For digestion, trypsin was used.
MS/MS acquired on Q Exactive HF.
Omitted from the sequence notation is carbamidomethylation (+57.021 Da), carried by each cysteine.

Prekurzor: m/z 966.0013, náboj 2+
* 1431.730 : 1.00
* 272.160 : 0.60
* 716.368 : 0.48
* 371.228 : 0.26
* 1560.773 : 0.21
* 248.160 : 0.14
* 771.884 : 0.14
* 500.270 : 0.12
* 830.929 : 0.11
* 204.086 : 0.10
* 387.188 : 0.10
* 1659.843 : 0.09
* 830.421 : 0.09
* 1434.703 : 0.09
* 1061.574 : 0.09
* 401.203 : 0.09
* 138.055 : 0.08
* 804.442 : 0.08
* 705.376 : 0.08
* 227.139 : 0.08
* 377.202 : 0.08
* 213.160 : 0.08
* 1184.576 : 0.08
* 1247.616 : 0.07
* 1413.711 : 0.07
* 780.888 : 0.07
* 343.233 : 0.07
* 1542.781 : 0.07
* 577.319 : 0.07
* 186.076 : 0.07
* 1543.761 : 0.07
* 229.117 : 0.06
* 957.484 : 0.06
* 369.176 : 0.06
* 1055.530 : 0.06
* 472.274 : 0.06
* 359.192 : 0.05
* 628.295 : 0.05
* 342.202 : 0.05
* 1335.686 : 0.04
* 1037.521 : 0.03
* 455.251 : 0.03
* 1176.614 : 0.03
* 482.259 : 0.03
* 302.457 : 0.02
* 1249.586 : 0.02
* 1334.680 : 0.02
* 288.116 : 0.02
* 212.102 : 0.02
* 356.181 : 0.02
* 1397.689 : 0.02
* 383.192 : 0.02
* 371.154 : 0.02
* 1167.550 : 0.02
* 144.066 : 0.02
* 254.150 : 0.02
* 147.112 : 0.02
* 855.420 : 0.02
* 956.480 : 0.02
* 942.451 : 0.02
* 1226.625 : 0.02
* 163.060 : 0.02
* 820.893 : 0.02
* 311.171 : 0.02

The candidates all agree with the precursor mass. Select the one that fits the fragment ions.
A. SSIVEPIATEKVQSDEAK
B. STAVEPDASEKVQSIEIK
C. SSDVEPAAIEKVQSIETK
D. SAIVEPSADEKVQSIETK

D
Matches (b and y ions) = 1 for A, 4 for B, 8 for C and 19 for D.

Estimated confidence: firm, 99%
Fragment matches: 147.112: y1 | 213.160: IV internal | 229.117: VE internal | 248.160: y2 | 254.150: b3-H2O | 272.160: b3 | 342.202: IVE internal | 343.233: a4 | 359.192: y3-H2O | 371.154: PSAD internal | 371.228: b4 | 377.202: y3 | 472.274: y4-H2O | 482.259: b5-H2O | 500.270: b5 | 577.319: y5 | 628.295: PSADEK internal | 705.376: y6 | 716.368: y13++ | 771.884: y14-H2O++ | 780.888: y14++ | 804.442: y7 | 830.421: y15++ | 830.929: y15++ isotope | 957.484: precursor-NH3++ | 1061.574: y9 | 1176.614: y10 | 1226.625: b12 | 1334.680: y12 | 1413.711: y13-H2O | 1431.730: y13 | 1560.773: y14 | 1659.843: y15